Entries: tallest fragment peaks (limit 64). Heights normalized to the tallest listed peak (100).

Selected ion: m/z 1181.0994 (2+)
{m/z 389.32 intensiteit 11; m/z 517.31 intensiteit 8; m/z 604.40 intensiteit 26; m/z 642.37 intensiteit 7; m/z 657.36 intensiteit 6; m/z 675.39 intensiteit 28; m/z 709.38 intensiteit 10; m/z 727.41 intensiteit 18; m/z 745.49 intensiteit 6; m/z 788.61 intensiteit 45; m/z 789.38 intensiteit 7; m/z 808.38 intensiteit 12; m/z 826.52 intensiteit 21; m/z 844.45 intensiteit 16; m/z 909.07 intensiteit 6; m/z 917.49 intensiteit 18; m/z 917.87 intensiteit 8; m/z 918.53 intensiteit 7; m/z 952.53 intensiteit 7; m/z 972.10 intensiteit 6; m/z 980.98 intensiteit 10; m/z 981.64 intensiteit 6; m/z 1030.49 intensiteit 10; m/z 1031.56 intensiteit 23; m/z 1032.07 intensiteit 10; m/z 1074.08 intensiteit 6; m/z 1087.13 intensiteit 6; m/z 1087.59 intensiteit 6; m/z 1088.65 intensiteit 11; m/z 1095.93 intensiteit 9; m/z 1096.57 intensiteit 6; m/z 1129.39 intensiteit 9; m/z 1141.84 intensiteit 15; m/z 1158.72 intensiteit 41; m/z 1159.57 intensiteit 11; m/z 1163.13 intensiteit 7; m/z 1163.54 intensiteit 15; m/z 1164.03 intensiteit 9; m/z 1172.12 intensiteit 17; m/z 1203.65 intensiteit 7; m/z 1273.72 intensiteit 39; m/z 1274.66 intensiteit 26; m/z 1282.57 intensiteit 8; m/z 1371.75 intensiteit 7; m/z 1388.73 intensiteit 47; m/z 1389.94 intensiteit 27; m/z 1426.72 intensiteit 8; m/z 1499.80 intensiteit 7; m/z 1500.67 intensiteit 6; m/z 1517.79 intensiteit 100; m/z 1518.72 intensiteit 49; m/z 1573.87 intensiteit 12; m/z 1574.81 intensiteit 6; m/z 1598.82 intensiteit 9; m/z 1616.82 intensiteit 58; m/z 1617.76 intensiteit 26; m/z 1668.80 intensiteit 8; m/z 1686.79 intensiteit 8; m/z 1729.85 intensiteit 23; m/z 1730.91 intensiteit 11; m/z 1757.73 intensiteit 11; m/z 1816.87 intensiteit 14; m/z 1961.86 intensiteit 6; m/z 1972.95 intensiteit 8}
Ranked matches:
1. GLETGSSLVEDDQLELASKLEK	99%
Modifications: none
Calculated mass: 2360.1959 Da
Precursor error: -4.9 ppm
Bonds covered: 18 of 21
Protein: Phosphoglycerate kinase (AB1Y20_022475, A0AB34JJ34)
Precursor neutral mass: 2360.184 Da
Explained peaks:
m/z 389.32: y3
m/z 517.31: y4
m/z 604.40: y5
m/z 657.36: y6-H2O
m/z 675.39: y6
m/z 727.41: b8-H2O
m/z 745.49: b8
m/z 788.61: y7
m/z 826.52: b9-H2O
m/z 844.45: b9
m/z 909.07: y16++
m/z 917.49: y8
m/z 952.53: y17++
m/z 972.10: y18-H2O++
m/z 980.98: y18++
m/z 1030.49: y9
m/z 1031.56: y19++
m/z 1087.13: y20-H2O++
m/z 1088.65: b11
m/z 1095.93: y20++
m/z 1158.72: y10
m/z 1159.57: y10 isotope
m/z 1172.12: precursor-H2O++
m/z 1203.65: b12
m/z 1273.72: y11
m/z 1274.66: y11 isotope
m/z 1371.75: y12-NH3
m/z 1388.73: y12
m/z 1426.72: b14-H2O
m/z 1499.80: y13-H2O
m/z 1517.79: y13
m/z 1518.72: y13 isotope
m/z 1573.87: b15
m/z 1574.81: b15 isotope
m/z 1598.82: y14-H2O
m/z 1616.82: y14
m/z 1617.76: y14 isotope
m/z 1668.80: b16-H2O
m/z 1686.79: b16
m/z 1729.85: y15
m/z 1730.91: y15 isotope
m/z 1757.73: b17
m/z 1816.87: y16
m/z 1972.95: b19

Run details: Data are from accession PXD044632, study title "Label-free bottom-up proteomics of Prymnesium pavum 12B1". The sample derives from Prymnesium parvum. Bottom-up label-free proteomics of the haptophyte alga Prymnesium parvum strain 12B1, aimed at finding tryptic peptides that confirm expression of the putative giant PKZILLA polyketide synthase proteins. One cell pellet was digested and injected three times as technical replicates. Conditions of this sample: strain: 12B1; material: lyophilized cell pellet; extract: tryptic peptides (urea/SDS lysate). Digestion of the proteins employed trypsin. Instrument and fragmentation method: Orbitrap Fusion, CID. Fragment tolerance: 0.5 m/z.